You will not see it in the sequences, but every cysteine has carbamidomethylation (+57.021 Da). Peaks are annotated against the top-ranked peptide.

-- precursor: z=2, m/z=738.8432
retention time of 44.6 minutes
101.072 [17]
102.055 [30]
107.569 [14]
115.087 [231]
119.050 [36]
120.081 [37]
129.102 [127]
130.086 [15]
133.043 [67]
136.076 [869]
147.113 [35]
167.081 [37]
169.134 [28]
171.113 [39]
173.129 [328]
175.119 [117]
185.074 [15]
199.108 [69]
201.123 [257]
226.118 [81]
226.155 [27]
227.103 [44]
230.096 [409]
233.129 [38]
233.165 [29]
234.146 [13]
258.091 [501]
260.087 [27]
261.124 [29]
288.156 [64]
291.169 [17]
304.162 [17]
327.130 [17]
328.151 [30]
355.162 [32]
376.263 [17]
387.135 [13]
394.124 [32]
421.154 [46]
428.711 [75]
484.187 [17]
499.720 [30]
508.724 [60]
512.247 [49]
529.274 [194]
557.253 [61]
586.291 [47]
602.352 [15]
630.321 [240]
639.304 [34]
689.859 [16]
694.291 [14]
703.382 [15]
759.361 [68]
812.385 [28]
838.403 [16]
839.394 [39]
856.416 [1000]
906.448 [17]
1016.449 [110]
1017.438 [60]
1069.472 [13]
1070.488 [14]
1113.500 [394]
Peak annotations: 175.119 y1; 304.162 y2; 529.274 y4; 630.321 y5; 759.361 y6; 856.416 y7; 428.711 y7²⁺; 1016.449 y8; 508.724 y8²⁺; 1113.500 y9; 557.253 y9²⁺; 201.123 b2; 512.247 y4-NH3; 838.403 y7-H2O; 839.394 y7-NH3; 499.720 y8-H2O²⁺; 173.129 a2; 171.113 internal TP-CO; 199.108 internal TP; 226.118 internal PQ; 227.103 internal PE; 230.096 internal PC-CO; 233.129 internal YP-CO; 258.091 internal PC; 261.124 internal YP; 328.151 internal PET; 355.162 internal PQE; 387.135 internal CPE; 421.154 internal YPC; 484.187 internal PCPE; 101.072 immonium Q; 102.055 immonium E; 133.043 immonium C(cam); 136.076 immonium Y
Best hit: SLYPCPETPQER, near certain, 99%
PTMs: only the fixed ones; Chemical formula: C63H97N17O22S; Calculated mass: 1475.6715 Da; Error: +0.2 ppm; Bond coverage: 9 of 11; Protein match: V-type proton ATPase 116 kDa subunit a 1 (ATP6V0A1, Q93050); Residues: 243-254; Residues whose order the peaks leave open: S1-L2, P9-Q10

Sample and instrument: Taxon: Homo sapiens. Precursors were fragmented using HCD.